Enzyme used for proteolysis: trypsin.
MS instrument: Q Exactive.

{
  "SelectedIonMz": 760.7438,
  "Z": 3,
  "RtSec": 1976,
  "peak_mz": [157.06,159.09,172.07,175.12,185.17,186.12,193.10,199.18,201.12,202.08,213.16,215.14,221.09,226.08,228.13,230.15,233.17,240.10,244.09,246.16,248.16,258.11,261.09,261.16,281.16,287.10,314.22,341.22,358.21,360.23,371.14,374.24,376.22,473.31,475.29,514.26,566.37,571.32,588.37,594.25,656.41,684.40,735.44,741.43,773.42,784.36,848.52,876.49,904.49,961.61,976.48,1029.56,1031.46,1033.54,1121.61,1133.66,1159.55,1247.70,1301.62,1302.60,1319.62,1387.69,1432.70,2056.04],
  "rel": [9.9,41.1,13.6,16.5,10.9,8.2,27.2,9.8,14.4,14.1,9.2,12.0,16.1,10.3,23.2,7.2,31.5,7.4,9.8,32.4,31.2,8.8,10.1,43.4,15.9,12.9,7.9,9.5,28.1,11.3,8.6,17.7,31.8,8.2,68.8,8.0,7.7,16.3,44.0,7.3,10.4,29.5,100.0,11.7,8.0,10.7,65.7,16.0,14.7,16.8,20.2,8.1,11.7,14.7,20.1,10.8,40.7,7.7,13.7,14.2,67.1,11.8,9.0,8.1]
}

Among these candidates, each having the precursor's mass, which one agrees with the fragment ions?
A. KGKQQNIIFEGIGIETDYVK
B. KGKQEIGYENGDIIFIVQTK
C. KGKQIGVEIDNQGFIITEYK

B = KGKQEIGYENGDIIFIVQTK. How many b and y ions match? 2 for A, 18 for B and 2 for C.

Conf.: almost certain, 99%
Fragment matches:
m/z 735.44: y6
m/z 475.29: y4
m/z 1319.62: b12
m/z 848.52: y7
m/z 588.37: y5
m/z 261.16: int IF
m/z 376.22: y3
m/z 233.17: int IF-CO
m/z 248.16: y2
m/z 684.40: b6
m/z 358.21: y3-H2O
m/z 193.10: int GY-CO
m/z 228.13: int VQ
m/z 374.24: int IIF
m/z 961.61: y8
m/z 571.32: b5
m/z 221.09: int GY
m/z 876.49: a8
m/z 904.49: b8
m/z 1033.54: b9
m/z 1302.60: b12-NH3
m/z 1301.62: b12-H2O
m/z 172.07: int NG
m/z 287.10: int NGD
m/z 741.43: b7
m/z 360.23: int FIV
m/z 185.17: int IV-CO
m/z 1133.66: y10
m/z 656.41: a6
m/z 226.08: int EN-H2O
m/z 244.09: int EN
m/z 341.22: int IVQ
m/z 213.16: int IV
m/z 1432.70: b13
m/z 258.11: int QE
m/z 473.31: int IFIV
m/z 186.12: b2
m/z 314.22: b3
m/z 1247.70: y11
m/z 240.10: int QE-H2O
m/z 230.15: y2-H2O